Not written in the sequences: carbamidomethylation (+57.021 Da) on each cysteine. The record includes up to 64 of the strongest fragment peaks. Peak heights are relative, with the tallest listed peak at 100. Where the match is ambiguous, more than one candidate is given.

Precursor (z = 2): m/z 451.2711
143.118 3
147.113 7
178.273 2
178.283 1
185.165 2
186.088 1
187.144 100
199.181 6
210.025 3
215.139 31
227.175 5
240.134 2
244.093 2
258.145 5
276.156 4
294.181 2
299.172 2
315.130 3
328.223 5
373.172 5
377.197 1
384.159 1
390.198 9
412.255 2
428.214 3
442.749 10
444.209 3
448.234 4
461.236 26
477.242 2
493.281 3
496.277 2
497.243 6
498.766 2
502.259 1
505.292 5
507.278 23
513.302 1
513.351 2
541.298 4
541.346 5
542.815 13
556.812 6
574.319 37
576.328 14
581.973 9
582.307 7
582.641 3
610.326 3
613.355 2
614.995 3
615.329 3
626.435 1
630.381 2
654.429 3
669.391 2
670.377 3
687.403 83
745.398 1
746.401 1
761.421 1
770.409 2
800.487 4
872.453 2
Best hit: TLLLANEK
Match probability: 0.99
PTMs: none; Molecular formula: C40H72N10O13; Calculated monoisotopic mass: 900.5280 Da; Error: -0.4 ppm; Intensity explained: 68%; Backbone bonds with an ion: 7 of 7; Protein: Centlein (CNTLN, Q9NXG0); Species: Homo sapiens; Observed mass: 900.528 Da; Order not shown by the fragments: none
Explained peaks: y1 at 147.113, internal AN at 186.088, a2 at 187.144, internal LL-CO at 199.181, b2 at 215.139, internal LL at 227.175, internal NE at 244.093, y2-H2O at 258.145, y2 at 276.156, internal LAN at 299.172, internal ANE at 315.130, b3 at 328.223, y3-NH3 at 373.172, y3 at 390.198, internal LLAN at 412.255, internal LANE at 428.214, y4-NH3 at 444.209, y4 at 461.236, y5 at 574.319, y6-H2O at 669.391, y6-NH3 at 670.377, y6 at 687.403, y7 at 800.487

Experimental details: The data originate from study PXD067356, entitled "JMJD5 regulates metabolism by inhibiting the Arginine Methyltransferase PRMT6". Species in the dataset: Homo sapiens and Mus musculus. Conditions of this sample: genotype: JMJD5 catalytically dead mutant. The protease used was trypsin. Tandem mass spectra were obtained on Orbitrap Fusion Lumos by means of HCD fragmentation.